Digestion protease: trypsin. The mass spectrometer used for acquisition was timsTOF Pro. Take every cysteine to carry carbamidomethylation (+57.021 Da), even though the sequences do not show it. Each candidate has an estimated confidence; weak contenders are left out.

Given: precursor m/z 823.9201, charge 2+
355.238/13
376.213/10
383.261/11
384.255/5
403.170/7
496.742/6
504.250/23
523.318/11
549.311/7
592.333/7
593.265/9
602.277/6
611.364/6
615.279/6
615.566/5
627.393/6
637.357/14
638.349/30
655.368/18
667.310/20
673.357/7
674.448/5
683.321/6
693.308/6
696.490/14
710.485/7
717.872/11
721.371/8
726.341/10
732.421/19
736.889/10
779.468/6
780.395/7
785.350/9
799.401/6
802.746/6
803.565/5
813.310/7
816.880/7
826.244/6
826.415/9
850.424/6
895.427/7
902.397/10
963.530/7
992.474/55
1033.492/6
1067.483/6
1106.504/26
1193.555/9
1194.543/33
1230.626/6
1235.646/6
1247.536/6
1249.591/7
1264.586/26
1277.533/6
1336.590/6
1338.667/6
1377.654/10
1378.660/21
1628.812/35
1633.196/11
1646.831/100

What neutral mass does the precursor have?
Taking the proton mass 1.00728 off the m/z and then multiplying by 2 gives 1645.826 Da.

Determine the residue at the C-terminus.
Arginine, i.e. R.

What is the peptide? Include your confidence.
{"IGVLASNPDLYSNQR": "very high"}

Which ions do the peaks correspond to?
383.26	b4
496.74	y8^2
504.25	y4
523.32	b6-H2O
637.36	b7-H2O
638.35	b7-NH3
655.37	b7
667.31	y5
780.40	y6
850.42	b9-NH3
895.43	y7
992.47	y8
1106.50	y9
1193.56	y10
1230.63	b12
1247.54	y11-NH3
1264.59	y11
1377.65	y12
1646.83	parent

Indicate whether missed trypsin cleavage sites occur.
It has none.

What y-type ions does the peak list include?
y4, y5, y6, y7, y8, y9, y10, y11 and y12.

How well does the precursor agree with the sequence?
The deviation from the calculated m/z of 823.9285 is -10.2 ppm.